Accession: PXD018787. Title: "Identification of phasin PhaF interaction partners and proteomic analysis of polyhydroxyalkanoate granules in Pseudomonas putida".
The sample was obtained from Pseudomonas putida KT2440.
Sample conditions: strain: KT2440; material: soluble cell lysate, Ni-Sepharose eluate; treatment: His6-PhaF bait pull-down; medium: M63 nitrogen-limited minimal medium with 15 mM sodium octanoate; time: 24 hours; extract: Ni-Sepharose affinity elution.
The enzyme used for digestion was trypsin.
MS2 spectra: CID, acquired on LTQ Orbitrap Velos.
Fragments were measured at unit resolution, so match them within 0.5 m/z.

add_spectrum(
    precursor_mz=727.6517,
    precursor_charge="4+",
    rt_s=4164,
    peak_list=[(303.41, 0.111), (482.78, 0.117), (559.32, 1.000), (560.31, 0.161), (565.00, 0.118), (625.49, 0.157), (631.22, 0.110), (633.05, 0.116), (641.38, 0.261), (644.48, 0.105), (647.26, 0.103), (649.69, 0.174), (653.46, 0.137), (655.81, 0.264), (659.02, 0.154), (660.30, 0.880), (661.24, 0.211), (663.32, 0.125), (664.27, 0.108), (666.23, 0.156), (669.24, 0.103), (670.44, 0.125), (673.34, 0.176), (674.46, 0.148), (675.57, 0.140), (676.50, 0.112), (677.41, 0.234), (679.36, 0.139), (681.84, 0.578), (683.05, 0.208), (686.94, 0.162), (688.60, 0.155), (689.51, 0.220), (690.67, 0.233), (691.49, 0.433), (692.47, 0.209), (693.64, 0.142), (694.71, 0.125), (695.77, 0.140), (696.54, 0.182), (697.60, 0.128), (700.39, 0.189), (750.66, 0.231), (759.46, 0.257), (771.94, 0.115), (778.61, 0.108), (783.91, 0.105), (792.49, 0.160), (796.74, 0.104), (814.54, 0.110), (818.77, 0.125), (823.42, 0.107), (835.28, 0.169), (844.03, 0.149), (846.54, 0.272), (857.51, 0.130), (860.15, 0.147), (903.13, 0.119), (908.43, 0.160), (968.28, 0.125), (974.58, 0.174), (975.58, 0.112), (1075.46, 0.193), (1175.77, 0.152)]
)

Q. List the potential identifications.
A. ALHQQVDSLTKQIEKLTGASVTPISSR
P(correct): 99%
Runners-up: n/a

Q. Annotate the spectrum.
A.
y5: 559.32
y6: 660.30
y7: 759.46
y8: 846.54
y10: 974.58
y13(2+): 659.02
y16(2+): 844.03
b6: 677.41
b7: 792.49
b14(2+): 796.74
y6 iso1: 661.24
y10 iso1: 975.58

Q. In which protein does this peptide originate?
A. Polyhydroxyalkanoate granule-associated protein GA2 (PP_5007, Q88D21), residues 116 to 142.

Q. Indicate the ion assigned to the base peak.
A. m/z 559.32 = y5; the last 5 residues (PISSR), charge 1+.

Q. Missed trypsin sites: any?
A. The missed-cleavage count is 2, with no cut after K11 and K15.